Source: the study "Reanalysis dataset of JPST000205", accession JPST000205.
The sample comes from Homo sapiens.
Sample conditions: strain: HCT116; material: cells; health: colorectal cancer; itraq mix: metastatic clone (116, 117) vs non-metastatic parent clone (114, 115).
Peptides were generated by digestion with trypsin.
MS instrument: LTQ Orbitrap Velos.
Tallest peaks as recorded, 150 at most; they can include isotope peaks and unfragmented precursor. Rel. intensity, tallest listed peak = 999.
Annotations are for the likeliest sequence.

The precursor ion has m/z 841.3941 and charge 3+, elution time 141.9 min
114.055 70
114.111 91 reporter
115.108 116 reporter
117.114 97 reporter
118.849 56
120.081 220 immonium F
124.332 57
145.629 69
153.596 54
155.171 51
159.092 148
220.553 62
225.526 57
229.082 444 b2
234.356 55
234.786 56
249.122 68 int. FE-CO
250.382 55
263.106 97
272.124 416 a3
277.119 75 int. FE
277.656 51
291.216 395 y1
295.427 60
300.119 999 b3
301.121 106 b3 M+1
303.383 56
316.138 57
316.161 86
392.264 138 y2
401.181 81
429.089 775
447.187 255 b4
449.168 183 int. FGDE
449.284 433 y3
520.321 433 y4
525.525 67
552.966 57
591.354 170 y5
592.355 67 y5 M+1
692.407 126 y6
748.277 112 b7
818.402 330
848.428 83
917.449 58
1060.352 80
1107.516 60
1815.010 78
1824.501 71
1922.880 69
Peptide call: [Acetyl]-ADAFGDELFSVFEGDSTTAAGTK[iTRAQ4plex]
Match confidence: fairly confident
Other candidates: nothing close
Mods: acetylation on the N-terminus and an iTRAQ 4-plex tag on K23
Elemental formula: C108[13C]3H164N25[15N]O41
Monoisotopic mass: 2521.1618 Da
Error: -0.5 ppm
Cleavages seen: 10 of 22
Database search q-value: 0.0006
Residues the ladder does not order: A1-D2, G5-E7, L8-T17